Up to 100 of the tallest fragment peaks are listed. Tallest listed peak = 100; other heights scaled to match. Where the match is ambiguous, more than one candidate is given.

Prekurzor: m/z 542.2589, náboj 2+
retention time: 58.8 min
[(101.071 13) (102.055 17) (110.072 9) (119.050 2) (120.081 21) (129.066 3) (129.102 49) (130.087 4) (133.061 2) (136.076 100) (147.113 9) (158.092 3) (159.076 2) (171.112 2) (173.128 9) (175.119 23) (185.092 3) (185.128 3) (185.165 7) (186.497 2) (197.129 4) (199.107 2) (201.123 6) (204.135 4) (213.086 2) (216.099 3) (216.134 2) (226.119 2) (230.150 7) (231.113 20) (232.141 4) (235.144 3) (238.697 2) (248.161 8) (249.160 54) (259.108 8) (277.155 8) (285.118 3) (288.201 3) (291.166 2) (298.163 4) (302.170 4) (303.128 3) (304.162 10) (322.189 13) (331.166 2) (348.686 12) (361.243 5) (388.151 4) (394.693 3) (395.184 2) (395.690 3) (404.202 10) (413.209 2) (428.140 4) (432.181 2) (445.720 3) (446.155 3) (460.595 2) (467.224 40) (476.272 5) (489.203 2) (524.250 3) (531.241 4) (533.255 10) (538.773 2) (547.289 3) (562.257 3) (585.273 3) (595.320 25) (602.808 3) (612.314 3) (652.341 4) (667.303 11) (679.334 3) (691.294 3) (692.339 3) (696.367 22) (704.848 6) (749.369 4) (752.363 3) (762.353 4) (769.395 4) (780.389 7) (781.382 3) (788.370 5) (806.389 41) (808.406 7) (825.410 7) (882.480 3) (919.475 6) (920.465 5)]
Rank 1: [Gln->pyro-Glu]-QFETKYER
Assignment confidence: very high, 99%
Formula: C49H70N12O16 | Monoisotopic mass: 1082.5033 Da | Error: -0.0 ppm | Explained intensity: 47% | Bond coverage: 6 of 7 | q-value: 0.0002 | Source protein: Microsomal triglyceride transfer protein large subunit (Mttp, O08601) | Location: 838-845 | Neutral mass: 1082.503 Da | Stretches of unproven order: Q1-F2
Ion assignments:
101.071: immonium Q
102.055: immonium E
120.081: immonium F
136.076: immonium Y
158.092: y1-NH3
175.119: y1
230.150: internal TK
231.113: a2
259.108: b2
298.163: y4++
304.162: y2
348.686: y5++
388.151: b3
404.202: y6-H2O++
413.209: y6++
467.224: y3
489.203: b4
533.255: precursor-H2O++
595.320: y4
679.334: y5-NH3
696.367: y5
762.353: b6-H2O
825.410: y6

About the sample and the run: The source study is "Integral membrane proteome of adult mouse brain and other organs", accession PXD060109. The sample was taken from Mus musculus. Experimental condition: genotype: wild type; material: intestine; extract: integral membrane fraction (carbonate-extracted); time: adult. Cleavage enzyme: trypsin.